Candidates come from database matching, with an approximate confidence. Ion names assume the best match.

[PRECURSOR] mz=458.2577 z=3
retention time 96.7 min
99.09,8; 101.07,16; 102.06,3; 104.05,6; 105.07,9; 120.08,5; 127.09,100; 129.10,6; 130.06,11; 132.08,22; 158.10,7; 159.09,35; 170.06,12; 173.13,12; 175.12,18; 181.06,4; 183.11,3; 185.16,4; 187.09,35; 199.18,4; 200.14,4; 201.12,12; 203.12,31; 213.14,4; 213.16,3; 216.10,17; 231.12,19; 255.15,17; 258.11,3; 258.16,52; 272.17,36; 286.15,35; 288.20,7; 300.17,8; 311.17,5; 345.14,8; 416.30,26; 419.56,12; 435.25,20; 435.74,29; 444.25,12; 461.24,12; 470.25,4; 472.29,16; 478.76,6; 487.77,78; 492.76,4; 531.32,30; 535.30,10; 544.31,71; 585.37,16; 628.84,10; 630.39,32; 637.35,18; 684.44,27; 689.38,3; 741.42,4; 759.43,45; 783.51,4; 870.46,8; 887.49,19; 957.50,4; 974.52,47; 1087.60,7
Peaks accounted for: 101.07 is Q immonium; 102.06 is E immonium; 159.09 is W immonium; 173.13 is int. LS-CO; 175.12 is y(1); 183.11 is int. LS-H2O; 201.12 is int. LS; 216.10 is int. SQ; 258.11 is int. QE; 258.16 is a(2); 272.17 is int. WL-CO; 286.15 is b(2); 288.20 is y(2); 300.17 is int. WL; 345.14 is int. SQE; 416.30 is y(3); 435.25 is y(7)-H2O 2+; 435.74 is y(7)-NH3 2+; 444.25 is y(7) 2+; 478.76 is y(8)-H2O 2+; 487.77 is y(8) 2+; 531.32 is y(4); 535.30 is y(9)-H2O 2+; 544.31 is y(9) 2+; 628.84 is y(10)-NH3 2+; 630.39 is y(5); 637.35 is y(10) 2+; 741.42 is y(6)-H2O; 759.43 is y(6); 870.46 is y(7)-NH3; 887.49 is y(7); 957.50 is y(8)-NH3; 974.52 is y(8); 1087.60 is y(9)
Assignment: VWLSQEVDKLR
How sure: 99%
PTMs: none; Formula: C62H101N17O18; Intensity explained: 64%; Source protein: Sperm-associated antigen 5 (SPAG5, Q96R06); Protein positions: 1113-1123; Order taken from the database: none

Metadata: Organisms in this study: Homo sapiens and Mus musculus. enzyme=trypsin. MS used: Q Exactive.